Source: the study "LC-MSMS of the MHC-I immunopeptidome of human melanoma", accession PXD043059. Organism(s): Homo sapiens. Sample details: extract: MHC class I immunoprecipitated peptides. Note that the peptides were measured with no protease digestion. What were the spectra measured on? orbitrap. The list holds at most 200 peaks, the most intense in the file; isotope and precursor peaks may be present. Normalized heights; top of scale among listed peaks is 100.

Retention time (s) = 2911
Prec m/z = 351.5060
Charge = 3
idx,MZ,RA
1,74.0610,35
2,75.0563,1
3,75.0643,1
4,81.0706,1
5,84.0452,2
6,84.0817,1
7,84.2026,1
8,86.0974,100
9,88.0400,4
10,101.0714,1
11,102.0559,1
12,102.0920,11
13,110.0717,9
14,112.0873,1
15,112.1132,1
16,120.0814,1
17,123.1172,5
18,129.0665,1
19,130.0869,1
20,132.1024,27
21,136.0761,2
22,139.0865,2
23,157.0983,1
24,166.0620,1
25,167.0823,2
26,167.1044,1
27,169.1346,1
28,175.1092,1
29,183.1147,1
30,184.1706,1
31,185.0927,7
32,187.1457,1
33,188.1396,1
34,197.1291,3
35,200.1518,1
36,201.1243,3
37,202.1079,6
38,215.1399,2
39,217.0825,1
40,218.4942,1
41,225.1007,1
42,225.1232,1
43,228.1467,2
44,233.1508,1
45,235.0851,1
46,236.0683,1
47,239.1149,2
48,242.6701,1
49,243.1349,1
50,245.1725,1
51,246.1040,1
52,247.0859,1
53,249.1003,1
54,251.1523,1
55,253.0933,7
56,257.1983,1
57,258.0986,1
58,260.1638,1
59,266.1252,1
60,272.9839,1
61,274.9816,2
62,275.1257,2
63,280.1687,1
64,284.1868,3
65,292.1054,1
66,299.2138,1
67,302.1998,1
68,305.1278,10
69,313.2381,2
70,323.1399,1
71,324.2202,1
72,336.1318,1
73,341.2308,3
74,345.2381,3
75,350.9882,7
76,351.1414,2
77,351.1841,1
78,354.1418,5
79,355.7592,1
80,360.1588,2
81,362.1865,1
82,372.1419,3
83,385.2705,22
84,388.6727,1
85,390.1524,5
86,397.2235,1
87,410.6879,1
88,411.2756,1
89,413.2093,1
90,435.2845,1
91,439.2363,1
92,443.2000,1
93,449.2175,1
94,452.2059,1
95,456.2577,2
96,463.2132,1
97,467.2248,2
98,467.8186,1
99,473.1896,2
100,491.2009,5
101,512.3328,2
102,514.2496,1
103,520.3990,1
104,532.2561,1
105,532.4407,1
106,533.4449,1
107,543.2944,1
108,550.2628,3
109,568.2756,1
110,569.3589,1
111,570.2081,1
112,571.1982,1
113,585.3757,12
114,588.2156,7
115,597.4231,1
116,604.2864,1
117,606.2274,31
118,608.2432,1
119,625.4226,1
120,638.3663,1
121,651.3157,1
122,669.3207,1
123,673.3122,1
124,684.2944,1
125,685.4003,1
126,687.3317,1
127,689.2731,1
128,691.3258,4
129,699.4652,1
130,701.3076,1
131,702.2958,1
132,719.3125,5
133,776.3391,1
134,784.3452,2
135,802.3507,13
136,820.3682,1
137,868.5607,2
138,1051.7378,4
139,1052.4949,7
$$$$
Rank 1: DHHTDLTTL
Assignment confidence: very high
Formula: C44H69N13O17; Theoretical neutral mass: 1051.4934 Da; Precursor error: +2.6 ppm; Backbone bonds with an ion: 7 of 8; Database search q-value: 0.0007; From protein: Homeobox protein Hox-D4 (HOXD4, P09016); Position in protein: 247-255; Protein's organism: Homo sapiens; Stretches of unproven order: D1-H2
Peak identities: 74.0610 is imm T | 75.0643 is imm T isotope | 86.0974 is imm L/I | 88.0400 is a1 | 110.0717 is imm H | 132.1024 is y1 | 215.1399 is y2-H2O | 217.0825 is internal TD | 225.1007 is a2 | 233.1508 is y2 | 235.0851 is b2-H2O | 239.1149 is internal HT | 246.1040 is b4++ | 253.0933 is b2 | 275.1257 is internal HH | 336.1318 is internal HTD-H2O | 354.1418 is internal HTD | 360.1588 is b6++ | 372.1419 is b3-H2O | 390.1524 is b3 | 410.6879 is b7++ | 452.2059 is b8-H2O++ | 467.2248 is internal HTDL | 473.1896 is b4-H2O | 491.2009 is b4 | 588.2156 is b5-H2O | 606.2274 is b5 | 701.3076 is b6-H2O | 719.3125 is b6 | 802.3507 is b7-H2O